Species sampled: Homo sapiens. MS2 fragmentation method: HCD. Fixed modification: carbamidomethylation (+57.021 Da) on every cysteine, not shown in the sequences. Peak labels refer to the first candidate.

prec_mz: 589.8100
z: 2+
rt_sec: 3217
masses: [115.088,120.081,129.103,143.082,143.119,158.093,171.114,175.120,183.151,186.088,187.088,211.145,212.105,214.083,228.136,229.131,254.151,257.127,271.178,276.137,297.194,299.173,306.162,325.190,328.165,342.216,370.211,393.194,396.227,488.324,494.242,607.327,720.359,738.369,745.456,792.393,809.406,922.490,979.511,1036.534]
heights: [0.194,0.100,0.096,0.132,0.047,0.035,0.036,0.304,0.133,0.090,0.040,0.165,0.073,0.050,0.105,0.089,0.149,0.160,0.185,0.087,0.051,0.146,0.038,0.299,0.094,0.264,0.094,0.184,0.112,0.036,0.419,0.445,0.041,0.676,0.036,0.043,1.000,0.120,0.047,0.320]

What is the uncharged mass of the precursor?
A neutral mass of 1177.605 Da follows from (m/z − 1.00728) × 2.

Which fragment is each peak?
115.09: a2 | 143.08: b2 | 143.12: int(GL-CO) | 158.09: y1-NH3 | 171.11: int(GL) | 175.12: y1 | 186.09: int(AGG) | 228.14: int(GGL) | 229.13: a4 | 257.13: b4 | 299.17: int(AGGL) | 306.16: y2 | 342.22: a5 | 370.21: b5 | 393.19: y3 | 494.24: y4 | 607.33: y5 | 720.36: y6-H2O | 738.37: y6 | 809.41: y7 | 922.49: y8 | 979.51: y9 | 1036.53: y10

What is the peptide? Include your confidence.
AAGGLAMLTSMR
Probability: 99%
Could also be: none in contention

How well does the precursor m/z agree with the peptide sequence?
theoretical_mz=589.8047; error=+9.1 ppm.

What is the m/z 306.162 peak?
The annotation at m/z 306.162 is y2, which stands for the last 2 residues (MR), charge 1+.

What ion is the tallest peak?
The signal at m/z 809.406 corresponds to y7, namely the last 7 residues (AMLTSMR), charge 1+.